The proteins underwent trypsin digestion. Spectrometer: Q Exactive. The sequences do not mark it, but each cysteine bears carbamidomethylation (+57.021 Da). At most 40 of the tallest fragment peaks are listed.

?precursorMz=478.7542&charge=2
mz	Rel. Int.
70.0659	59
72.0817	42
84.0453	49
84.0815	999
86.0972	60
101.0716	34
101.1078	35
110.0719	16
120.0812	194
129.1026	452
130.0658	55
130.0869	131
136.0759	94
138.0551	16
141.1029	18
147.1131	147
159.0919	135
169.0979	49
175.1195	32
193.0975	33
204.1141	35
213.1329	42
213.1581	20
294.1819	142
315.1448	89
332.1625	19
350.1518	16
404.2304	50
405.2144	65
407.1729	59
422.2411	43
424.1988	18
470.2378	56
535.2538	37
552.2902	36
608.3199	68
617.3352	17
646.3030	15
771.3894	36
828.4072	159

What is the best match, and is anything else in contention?
1) KGYWQFK | 0.99

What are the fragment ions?
147.1131 y1 +K, 294.1819 y2 +F, 422.2411 y3 +Q, 608.3199 y4 +W, 771.3894 y5 +Y, 828.4072 y6 +G, 129.1026 y1-18, 130.0869 y1-17, 404.2304 y3-18, 405.2144 y3-17, 169.0979 b2-17, 646.3030 b5-17, 101.1078 a1, 470.2378 prec-17^2, 407.1729 int GYW, 84.0453 Q-17 immonium, 84.0815 K-17 immonium, 101.0716 Q immonium, 120.0812 F immonium, 136.0759 Y immonium, 159.0919 W immonium